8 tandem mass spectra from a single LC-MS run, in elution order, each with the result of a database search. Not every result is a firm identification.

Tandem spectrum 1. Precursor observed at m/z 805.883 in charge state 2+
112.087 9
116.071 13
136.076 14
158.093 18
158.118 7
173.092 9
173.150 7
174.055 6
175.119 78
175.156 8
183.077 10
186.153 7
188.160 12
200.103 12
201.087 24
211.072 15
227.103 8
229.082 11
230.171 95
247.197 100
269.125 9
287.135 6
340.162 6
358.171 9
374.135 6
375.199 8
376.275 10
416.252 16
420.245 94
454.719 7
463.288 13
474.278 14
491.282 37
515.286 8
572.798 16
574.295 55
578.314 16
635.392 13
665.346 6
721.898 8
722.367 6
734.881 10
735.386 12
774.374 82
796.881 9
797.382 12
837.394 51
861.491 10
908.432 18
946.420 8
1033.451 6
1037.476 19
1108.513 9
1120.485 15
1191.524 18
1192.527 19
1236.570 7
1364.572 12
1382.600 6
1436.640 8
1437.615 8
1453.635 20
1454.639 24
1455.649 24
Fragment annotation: y(1) at 175.119; y(3) at 375.199; y(5) at 574.295; y(7) at 774.374; y(9) at 946.420; y(10) at 1033.451; y(11) at 1120.485; y(12) at 1191.524; b(1) at 420.245; b(2) at 491.282; b(3) at 578.314; b(4) at 665.346; b(5) at 722.367; b(6) at 837.394; b(7) at 908.432; b(8) at 1037.476; b(9) at 1108.513; b(10) at 1236.570; b(12) at 1436.640; y(1)-NH3 at 158.093; y(2)-NH3 at 287.135; y(3)-NH3 at 358.171; a(2) at 463.288; parent-H2O^2 at 796.881; int AE-CO at 173.092; int AE-H2O at 183.077; int AQ at 200.103; int AE at 201.087; imm(R-NH3) at 112.087; intact tag at 230.171; parent-H2O^2 iso1 at 797.382; y(12) iso1 at 1192.527
Best candidate: (tmt)-W(kyn)ASSGDAEAQAER
Confidence in the match: 90%
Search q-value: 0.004

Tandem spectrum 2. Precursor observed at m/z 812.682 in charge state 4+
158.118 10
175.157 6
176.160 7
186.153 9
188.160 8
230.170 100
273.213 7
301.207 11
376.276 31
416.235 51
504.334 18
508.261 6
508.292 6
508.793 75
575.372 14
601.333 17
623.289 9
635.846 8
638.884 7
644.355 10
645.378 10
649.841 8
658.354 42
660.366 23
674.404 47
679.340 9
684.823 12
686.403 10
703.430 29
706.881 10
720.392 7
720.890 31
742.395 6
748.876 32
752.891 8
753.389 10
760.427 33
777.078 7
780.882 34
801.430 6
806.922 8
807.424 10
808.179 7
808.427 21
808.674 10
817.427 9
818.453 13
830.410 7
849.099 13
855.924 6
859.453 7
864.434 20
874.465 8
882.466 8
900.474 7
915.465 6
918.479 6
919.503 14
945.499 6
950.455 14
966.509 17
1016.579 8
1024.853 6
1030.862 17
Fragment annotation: y(1) at 376.276; y(2) at 504.334; y(3) at 575.372; y(4) at 703.430; y(5) at 818.453; y(6) at 919.503; y(7)^2 at 638.884; y(8)^2 at 674.404; y(10)^2 at 760.427; y(12)^2 at 882.466; y(14)^2 at 966.509; b(1) at 301.207; b(2) at 416.235; b(6) at 1016.579; b(6)^2 at 508.793; b(8)^2 at 601.333; b(9)^2 at 658.354; b(10)^2 at 706.881; b(11)^2 at 742.395; b(12)^2 at 806.922; b(13)^2 at 864.434; b(15)^2 at 950.455; y(4)-NH3 at 686.403; y(5)-NH3 at 801.430; b(9)-NH3^2 at 649.841; b(13)-NH3^2 at 855.924; a(1) at 273.213; parent-NH3^4 at 808.179; int DAK(tmt)T at 645.378; intact tag at 230.170; b(12)^2 iso1 at 807.424; parent-NH3^4 iso1 at 808.427; parent-NH3^4 iso2 at 808.674
Best candidate: (tmt)-ADAGK(tmt)DANNPAEN(deam)GDAK(tmt)TDQAQK(tmt) at M+1
Confidence in the match: 90%

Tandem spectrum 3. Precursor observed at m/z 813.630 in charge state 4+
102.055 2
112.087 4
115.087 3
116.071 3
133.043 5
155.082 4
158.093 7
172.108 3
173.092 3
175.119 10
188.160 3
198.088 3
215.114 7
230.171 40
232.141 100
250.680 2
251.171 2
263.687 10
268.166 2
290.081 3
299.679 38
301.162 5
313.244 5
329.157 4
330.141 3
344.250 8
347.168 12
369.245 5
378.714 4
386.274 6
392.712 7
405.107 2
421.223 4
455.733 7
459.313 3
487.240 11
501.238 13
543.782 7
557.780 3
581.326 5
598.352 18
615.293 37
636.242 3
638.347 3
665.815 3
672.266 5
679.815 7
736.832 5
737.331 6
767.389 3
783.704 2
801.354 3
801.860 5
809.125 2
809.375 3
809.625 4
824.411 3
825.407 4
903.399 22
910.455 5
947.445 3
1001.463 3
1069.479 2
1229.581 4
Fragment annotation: y(1) at 175.119; y(2) at 232.141; y(3) at 347.168; y(5) at 636.242; y(8) at 903.399; y(12)^2 at 825.407; b(1) at 386.274; b(3) at 598.352; b(3)^2 at 299.679; b(5)^2 at 392.712; b(6)^2 at 421.223; b(7) at 1001.463; b(7)^2 at 501.238; b(8)^2 at 557.780; b(9) at 1229.581; b(9)^2 at 615.293; b(10)^2 at 679.815; b(11)^2 at 736.832; b(12)^2 at 801.354; y(1)-NH3 at 158.093; y(2)-NH3 at 215.114; y(3)-H2O at 329.157; y(3)-NH3 at 330.141; b(3)-NH3 at 581.326; b(4)-NH3 at 638.347; b(5)-NH3 at 767.389; b(6)-NH3 at 824.411; parent-NH3^4 at 809.125; int PG at 155.082; int PGI at 268.166; int EC(cam) at 290.081; int C(cam)EN(deam) at 405.107; int TK(tmt) at 459.313; int PGIC(cam)EN(deam) at 672.266; imm(E) at 102.055; imm(R-NH3) at 112.087; imm(C(cam)) at 133.043; intact tag at 230.171; b(11)^2 iso1 at 737.331; b(12)^2 iso1 at 801.860; parent-NH3^4 iso1 at 809.375; parent-NH3^4 iso2 at 809.625
Best candidate: (tmt)-RPDGEGC(cam)IDENEC(cam)QTK(tmt)PGIC(cam)EN(deam)GR at M+1
Confidence in the match: 85%
Also possible: another sequence or form, probability 15%

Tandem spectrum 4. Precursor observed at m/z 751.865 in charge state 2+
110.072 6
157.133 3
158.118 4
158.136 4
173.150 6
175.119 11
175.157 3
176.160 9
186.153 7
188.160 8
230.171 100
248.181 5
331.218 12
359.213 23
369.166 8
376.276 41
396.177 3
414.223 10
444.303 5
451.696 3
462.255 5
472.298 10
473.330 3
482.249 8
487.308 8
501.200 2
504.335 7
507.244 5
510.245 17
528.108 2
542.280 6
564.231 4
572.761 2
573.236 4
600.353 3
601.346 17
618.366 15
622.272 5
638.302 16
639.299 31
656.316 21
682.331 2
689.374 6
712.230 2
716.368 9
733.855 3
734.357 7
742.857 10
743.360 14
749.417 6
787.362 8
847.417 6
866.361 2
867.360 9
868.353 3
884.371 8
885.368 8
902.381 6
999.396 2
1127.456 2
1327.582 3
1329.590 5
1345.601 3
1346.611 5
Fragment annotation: -
Best candidate: unidentified

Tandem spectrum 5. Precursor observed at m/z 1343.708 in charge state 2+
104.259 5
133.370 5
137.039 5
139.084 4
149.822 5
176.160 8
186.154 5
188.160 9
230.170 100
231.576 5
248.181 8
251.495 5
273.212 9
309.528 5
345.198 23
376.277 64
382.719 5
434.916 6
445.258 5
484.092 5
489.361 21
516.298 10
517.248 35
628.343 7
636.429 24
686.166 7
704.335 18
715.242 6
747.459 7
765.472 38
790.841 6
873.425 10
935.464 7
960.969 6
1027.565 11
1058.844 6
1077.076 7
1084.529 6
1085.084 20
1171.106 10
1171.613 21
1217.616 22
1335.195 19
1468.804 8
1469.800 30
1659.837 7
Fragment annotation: y(1) at 376.277; y(2) at 489.361; y(3) at 636.429; y(4) at 765.472; y(6) at 1027.565; y(8)^2 at 628.343; y(10) at 1468.804; y(14)^2 at 1085.084; y(16)^2 at 1171.106; b(1) at 345.198; b(3) at 517.248; b(7) at 1217.616; b(13)^2 at 960.969; y(4)-H2O at 747.459; intact tag at 230.170; y(16)^2 iso1 at 1171.613; y(10) iso1 at 1469.800
Best candidate: (tmt)-DGDK(tmt)NNDGRIDFDEFLK(tmt) at M+1
Confidence in the match: 99%
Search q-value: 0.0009

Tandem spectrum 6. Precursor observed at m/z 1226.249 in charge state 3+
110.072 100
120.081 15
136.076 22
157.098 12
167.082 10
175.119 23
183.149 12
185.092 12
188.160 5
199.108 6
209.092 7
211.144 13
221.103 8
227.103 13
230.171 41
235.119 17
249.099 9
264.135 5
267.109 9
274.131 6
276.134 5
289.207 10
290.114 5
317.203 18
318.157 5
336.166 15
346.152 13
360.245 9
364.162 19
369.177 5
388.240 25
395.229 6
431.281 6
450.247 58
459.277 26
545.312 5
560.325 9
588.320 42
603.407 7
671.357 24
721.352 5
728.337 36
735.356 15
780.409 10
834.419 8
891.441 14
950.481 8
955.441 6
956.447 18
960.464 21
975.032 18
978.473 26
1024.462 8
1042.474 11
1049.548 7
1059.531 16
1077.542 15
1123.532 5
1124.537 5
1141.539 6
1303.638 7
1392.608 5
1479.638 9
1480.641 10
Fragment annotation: y(1) at 175.119; y(3) at 450.247; y(5) at 728.337; y(7) at 956.447; y(11) at 1392.608; y(12) at 1479.638; b(1) at 317.203; b(2) at 388.240; b(3) at 459.277; b(4) at 588.320; b(5) at 735.356; b(7) at 955.441; b(8) at 1042.474; b(9) at 1141.539; b(5)-CH4SO at 671.357; b(6)-CH4SO at 834.419; b(7)-CH4SO at 891.441; b(8)-CH4SO at 978.473; b(8)-H2O at 1024.462; b(9)-CH4SO at 1077.542; b(9)-H2O at 1123.532; b(11)-CH4SO at 1303.638; a(1) at 289.207; a(2) at 360.245; a(3) at 431.281; a(4) at 560.325; int PS-CO at 157.098; int PS-H2O at 167.082; int PL-CO at 183.149; int PS at 185.092; int PE-CO at 199.108; int PE-H2O at 209.092; int PL at 211.144; int PE at 227.103; int HP at 235.119; int EH-H2O at 249.099; int EH at 267.109; int FQ at 276.134; int PEH-H2O at 346.152; int PEH at 364.162; int PSPS at 369.177; int PSPL at 395.229; imm(H) at 110.072; imm(F) at 120.081; imm(Y) at 136.076; intact tag at 230.171; b(9)-H2O iso1 at 1124.537; y(12) iso1 at 1480.641
Best candidate: (tmt)-SAAEM(ox)YGSVPEHPSPSPLLSSSFDLDYDFQR at M+2
Confidence in the match: 90%
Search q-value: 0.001

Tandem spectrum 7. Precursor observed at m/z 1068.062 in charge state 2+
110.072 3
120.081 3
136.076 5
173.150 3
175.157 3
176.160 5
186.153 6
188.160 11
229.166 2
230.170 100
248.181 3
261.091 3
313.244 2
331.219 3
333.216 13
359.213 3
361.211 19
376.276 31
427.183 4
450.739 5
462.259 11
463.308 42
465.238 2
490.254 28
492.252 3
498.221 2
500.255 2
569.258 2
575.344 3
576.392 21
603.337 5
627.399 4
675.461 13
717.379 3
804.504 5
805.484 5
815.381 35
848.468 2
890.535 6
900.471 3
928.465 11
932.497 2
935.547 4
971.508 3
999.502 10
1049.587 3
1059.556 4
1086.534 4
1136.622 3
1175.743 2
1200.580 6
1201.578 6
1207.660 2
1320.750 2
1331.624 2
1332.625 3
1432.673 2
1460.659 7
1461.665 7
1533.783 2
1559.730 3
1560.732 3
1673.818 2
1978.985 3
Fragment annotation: y(1) at 376.276; y(2) at 463.308; y(3) at 576.392; y(4) at 675.461; y(5) at 804.504; y(6) at 935.547; y(7) at 1049.587; y(8) at 1136.622; y(9) at 1207.660; y(10) at 1320.750; b(1) at 361.211; b(2) at 490.254; b(3) at 603.337; b(5) at 815.381; b(6) at 928.465; b(7) at 999.502; b(8) at 1086.534; b(9) at 1200.580; b(10) at 1331.624; b(11) at 1460.659; b(12) at 1559.730; a(1) at 333.216; a(2) at 462.259; a(3) at 575.344; a(6) at 900.471; a(7) at 971.508; a(11) at 1432.673; parent-NH3^2 at 1059.556; int ME at 261.091; intact tag at 230.170; b(9) iso1 at 1201.578; b(10) iso1 at 1332.625; b(11) iso1 at 1461.665; b(12) iso1 at 1560.732
Best candidate: (tmt)-MEID(-h2o)DLASNMEVISK(tmt)
Confidence in the match: 45%
Also possible: (tmt)-MEIDD(-h2o)LASNMEVISK(tmt), probability 45%

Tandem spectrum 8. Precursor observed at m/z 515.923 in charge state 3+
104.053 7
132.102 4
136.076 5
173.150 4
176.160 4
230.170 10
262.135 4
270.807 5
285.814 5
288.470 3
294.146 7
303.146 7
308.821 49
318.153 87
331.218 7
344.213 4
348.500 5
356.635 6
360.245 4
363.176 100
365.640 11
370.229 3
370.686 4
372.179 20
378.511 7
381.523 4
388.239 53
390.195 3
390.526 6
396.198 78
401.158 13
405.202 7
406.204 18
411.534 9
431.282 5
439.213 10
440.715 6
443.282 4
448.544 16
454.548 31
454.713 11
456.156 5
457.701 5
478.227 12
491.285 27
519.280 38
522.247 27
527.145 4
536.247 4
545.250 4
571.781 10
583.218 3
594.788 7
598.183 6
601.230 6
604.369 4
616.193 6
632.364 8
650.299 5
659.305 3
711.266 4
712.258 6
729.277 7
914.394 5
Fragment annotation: y(1) at 132.102; y(8) at 914.394; b(1) at 331.218; b(2) at 388.239; b(3) at 519.280; b(4) at 632.364; y(6)-NH3 at 729.277; b(2)-H2O at 370.229; a(2) at 360.245; a(3) at 491.285; a(4) at 604.369; imm(M) at 104.053; imm(Y) at 136.076; intact tag at 230.170
Best candidate: (tmt)-TGMLPANYVEAI + a calcium ion in place of two protons (+37.947 Da) (site open)
Confidence in the match: 40%
Also possible: another sequence or form, probability 60%

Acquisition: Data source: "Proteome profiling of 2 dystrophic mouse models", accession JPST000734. Sample source (organism): Mus musculus. Sample conditions: strain: C57BL/6 background; material: tibialis anterior muscle; health: mixed: healthy and Duchenne muscular dystrophy models; multiplexed genotypes: wild type, mdx, mdx52 (3 mice each); fraction: IEF fraction 24. Proteins were proteolysed with trypsin. Fragment spectra were generated by HCD and measured on Q Exactive.